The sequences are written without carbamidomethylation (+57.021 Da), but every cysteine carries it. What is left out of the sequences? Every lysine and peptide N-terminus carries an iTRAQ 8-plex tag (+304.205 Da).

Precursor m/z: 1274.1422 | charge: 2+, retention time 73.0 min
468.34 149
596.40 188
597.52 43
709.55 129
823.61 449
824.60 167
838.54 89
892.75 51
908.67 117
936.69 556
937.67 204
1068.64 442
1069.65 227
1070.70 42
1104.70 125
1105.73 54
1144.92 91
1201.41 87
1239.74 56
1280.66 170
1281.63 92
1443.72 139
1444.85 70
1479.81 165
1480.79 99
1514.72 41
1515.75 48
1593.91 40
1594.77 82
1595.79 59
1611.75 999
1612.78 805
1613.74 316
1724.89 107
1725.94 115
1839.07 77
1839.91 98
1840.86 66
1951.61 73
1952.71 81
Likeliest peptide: YQLNLPAYPDTECVYRLQ
Confidence in the match: confident, 99%
Modifications: only the fixed ones
Molecular formula: C108[13C]7H175N28[15N]O34S
Precursor mass error: -3.3 ppm
Explained intensity: 91%
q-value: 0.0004
Measured neutral mass: 2546.270 Da
Order taken from the database: P9-D10, T11-E12, C13-R16
Peak annotations:
468.34 → b1
596.40 → b2
597.52 → b2 iso1
709.55 → b3
823.61 → b4
824.60 → b4 iso1
838.54 → y6
908.67 → a5
936.69 → b5
937.67 → b5 iso1
1068.64 → y8
1069.65 → y8 iso1
1104.70 → b7
1105.73 → b7 iso1
1144.92 → b16^2
1201.41 → b17^2
1239.74 → a8
1280.66 → y10
1281.63 → y10 iso1
1443.72 → y11
1444.85 → y11 iso1
1479.81 → b10
1480.79 → b10 iso1
1514.72 → y12
1515.75 → y12 iso1
1593.91 → y13-18
1594.77 → y13-17
1595.79 → y13-17 iso1
1611.75 → y13
1612.78 → y13 iso1
1724.89 → y14
1725.94 → y14 iso1
1839.07 → y15
1839.91 → y15 iso1

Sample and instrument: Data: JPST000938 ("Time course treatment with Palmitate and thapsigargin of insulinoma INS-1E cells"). The analysed material came from Rattus rattus. Conditions of this sample: material: INS-1E insulinoma cells; strain: INS-1E. Digestion enzyme: trypsin. Instrument = LTQ Orbitrap Velos; fragmentation = CID. MS2 resolution: low (0.5 m/z tolerance).